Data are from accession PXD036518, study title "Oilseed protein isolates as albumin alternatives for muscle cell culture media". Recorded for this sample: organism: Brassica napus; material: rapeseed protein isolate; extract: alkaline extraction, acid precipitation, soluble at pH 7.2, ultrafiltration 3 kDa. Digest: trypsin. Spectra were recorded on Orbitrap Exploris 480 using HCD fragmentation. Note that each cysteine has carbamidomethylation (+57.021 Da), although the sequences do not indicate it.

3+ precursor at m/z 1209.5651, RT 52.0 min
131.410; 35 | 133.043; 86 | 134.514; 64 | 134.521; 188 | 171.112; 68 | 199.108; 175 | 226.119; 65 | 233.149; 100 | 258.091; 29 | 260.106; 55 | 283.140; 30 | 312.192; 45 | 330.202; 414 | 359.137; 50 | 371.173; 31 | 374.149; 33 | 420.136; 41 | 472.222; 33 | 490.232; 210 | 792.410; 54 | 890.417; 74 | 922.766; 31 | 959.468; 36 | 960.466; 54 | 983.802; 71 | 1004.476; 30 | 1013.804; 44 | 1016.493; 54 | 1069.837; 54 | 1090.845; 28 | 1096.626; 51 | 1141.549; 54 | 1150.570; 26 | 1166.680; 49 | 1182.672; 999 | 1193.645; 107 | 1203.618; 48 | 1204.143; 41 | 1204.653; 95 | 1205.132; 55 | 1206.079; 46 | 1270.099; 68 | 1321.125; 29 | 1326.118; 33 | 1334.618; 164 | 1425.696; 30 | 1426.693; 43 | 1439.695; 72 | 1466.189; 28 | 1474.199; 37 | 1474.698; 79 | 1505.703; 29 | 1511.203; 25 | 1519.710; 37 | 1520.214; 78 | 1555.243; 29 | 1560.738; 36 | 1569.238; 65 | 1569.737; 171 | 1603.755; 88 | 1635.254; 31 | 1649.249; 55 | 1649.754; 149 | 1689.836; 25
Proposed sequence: PQGPQQRPPLLQQCCNELHQEEPLCVCPTL, probability 0.90
Mods: only the fixed ones
Formula: C152H244N46O49S4
Mass error: -4.5 ppm
Cleavages seen: 11 of 29
Precursor neutral mass: 3625.673 Da
Cleavage: one end was not made by the enzyme
Residues the ladder does not order: P1-Q2, P4-R7, P8-H19, Q20-E21, P23-L24, T29-L30
Peak labels: imm C(cam) (133.043); b2 (226.119); y2 (233.149); b3 (283.140); y3-H2O (312.192); y3 (330.202); int CPT (359.137); int PLC (371.173); int CVC (420.136); y4-H2O (472.222); y4 (490.232); b7 (792.410); y8 (959.468); b19^2 (1141.549); b21^2 (1270.099); b22-NH3^2 (1326.118); b22^2 (1334.618); b24^2 (1439.695); b25-NH3^2 (1511.203); b25^2 (1519.710); b25^2+i (1520.214); b26-NH3^2 (1560.738); b26^2 (1569.238); b26^2+i (1569.737); b27^2 (1649.249); b27^2+i (1649.754)